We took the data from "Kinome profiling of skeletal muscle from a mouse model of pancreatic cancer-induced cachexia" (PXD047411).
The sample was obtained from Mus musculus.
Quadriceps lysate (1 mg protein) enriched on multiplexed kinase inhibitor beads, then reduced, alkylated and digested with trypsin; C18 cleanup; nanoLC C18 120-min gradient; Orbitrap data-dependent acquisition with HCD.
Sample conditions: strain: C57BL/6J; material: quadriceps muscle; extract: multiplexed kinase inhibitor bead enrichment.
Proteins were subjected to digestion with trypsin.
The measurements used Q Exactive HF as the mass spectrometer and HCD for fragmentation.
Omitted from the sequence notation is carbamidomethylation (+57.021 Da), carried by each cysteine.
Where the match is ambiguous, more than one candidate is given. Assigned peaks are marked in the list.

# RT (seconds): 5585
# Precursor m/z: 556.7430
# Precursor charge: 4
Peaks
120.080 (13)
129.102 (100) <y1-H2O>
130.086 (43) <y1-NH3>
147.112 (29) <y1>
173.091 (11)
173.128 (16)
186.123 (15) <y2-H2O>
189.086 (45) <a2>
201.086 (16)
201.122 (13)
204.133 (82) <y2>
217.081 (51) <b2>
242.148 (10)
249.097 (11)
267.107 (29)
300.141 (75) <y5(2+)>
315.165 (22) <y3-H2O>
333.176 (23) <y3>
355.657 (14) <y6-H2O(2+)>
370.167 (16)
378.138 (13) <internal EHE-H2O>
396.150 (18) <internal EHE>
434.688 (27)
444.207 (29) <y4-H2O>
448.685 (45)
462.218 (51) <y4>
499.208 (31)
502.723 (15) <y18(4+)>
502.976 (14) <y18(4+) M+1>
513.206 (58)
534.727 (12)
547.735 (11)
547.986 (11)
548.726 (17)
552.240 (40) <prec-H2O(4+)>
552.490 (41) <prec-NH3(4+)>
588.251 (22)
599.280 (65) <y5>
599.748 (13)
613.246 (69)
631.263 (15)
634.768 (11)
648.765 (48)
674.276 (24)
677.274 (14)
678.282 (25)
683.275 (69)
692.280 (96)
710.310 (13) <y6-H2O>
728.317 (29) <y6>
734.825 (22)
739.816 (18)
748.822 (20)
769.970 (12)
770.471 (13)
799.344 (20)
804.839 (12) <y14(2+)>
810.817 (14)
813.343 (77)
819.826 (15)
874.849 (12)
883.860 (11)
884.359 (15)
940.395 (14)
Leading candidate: SELQASLEEAEASLEHEEGK and a calcium ion in place of two protons (+37.947 Da), position not fixed by the fragments - very likely
Species: Mus musculus